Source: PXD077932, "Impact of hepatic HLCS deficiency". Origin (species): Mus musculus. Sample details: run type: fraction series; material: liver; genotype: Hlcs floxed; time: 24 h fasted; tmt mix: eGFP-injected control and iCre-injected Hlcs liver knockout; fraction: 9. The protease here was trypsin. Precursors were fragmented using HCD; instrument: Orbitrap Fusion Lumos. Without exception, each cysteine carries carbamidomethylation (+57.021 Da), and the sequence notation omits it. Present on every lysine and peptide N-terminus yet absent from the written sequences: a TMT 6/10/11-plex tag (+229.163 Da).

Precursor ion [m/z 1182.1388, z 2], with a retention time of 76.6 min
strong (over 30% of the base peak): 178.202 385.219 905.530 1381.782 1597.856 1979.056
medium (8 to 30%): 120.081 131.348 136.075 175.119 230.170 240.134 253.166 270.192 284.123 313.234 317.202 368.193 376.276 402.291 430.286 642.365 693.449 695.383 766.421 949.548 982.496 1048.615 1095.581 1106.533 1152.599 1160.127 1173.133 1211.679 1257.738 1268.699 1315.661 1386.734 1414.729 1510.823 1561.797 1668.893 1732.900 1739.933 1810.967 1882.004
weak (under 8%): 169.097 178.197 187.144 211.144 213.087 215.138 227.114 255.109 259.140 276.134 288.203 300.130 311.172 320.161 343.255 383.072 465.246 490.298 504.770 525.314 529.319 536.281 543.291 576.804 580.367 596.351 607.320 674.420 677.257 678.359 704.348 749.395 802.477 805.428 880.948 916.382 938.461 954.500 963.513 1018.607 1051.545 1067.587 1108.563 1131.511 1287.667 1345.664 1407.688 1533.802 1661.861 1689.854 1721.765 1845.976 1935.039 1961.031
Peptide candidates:
1. SIPDYWDPAALPDLGFK (high, 99%)
Mods: only the fixed ones
Chemical formula: C107[13C]8H169N21[15N]2O30
Mass error: +0.7 ppm
Matched intensity: 20%
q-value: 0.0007
From protein: Protein mono-ADP-ribosyltransferase PARP12 (Parp12, Q8BZ20)
Protein positions: 493-509
Observed mass: 2362.263 Da
Residues whose order the peaks leave open: P3-D4, W6-D7, P8-A10, P12-D13, G15-F16
Peaks accounted for: 376.276 (y1); 580.367 (y3); 693.449 (y4); 905.530 (y6); 1018.607 (y7); 1257.738 (y10); 317.202 (b1); 430.286 (b2); 642.365 (b4); 805.428 (b5); 1106.533 (b7); 1345.664 (b10); 402.291 (a2); 1173.133 (p-H2O^2); 120.081 (imm F); 136.075 (imm Y); 230.170 (cleaved tag)